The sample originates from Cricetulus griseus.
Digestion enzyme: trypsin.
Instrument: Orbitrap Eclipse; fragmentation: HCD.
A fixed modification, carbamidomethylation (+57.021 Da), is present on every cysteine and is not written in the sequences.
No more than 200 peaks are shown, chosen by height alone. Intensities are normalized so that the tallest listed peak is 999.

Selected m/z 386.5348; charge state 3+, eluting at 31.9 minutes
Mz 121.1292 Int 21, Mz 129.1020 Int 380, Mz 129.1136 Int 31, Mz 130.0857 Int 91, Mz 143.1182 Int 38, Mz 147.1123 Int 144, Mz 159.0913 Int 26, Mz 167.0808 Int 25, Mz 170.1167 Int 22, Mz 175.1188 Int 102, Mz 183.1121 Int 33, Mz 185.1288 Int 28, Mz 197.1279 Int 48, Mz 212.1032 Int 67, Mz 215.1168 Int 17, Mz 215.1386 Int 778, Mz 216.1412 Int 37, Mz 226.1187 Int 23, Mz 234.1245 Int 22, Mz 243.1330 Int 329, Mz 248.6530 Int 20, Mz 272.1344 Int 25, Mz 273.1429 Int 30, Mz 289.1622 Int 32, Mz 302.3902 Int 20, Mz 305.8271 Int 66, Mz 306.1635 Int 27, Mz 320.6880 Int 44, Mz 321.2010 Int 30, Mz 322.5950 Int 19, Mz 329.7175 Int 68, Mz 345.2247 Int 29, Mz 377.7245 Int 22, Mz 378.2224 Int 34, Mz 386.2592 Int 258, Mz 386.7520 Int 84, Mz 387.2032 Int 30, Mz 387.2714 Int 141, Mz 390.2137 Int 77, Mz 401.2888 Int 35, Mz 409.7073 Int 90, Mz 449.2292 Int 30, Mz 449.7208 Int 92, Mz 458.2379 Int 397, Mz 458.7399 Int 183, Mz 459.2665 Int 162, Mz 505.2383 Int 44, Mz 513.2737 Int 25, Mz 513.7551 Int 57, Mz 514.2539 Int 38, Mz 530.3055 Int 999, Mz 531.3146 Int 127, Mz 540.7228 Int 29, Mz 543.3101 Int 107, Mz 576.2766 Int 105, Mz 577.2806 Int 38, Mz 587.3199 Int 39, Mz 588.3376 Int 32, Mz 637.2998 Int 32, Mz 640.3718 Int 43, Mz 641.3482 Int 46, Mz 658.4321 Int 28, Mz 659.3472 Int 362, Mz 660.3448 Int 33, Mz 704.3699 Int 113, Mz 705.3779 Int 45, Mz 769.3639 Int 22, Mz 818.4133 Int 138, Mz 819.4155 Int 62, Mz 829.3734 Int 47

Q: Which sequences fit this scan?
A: LEPNKADGWK
How sure: 99%

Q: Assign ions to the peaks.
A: 129.1020: y1-H2O+; 130.0857: y1-NH3+; 147.1123: y1+; 159.0913: immonium W; 212.1032: int(PN); 215.1386: a2+; 216.1412: a2+ isotope; 243.1330: b2+; 305.8271: y8+++; 306.1635: y8+++ isotope; 390.2137: y3+; 409.7073: y7++; 449.2292: y8-H2O++; 449.7208: y8-NH3++; 458.2379: y8++; 458.7399: y8++ isotope; 505.2383: y4+; 513.7551: y9-H2O++; 514.2539: y9-H2O++ isotope; 576.2766: y5+; 577.2806: y5+ isotope; 704.3699: y6+; 705.3779: y6+ isotope; 818.4133: y7+; 819.4155: y7+ isotope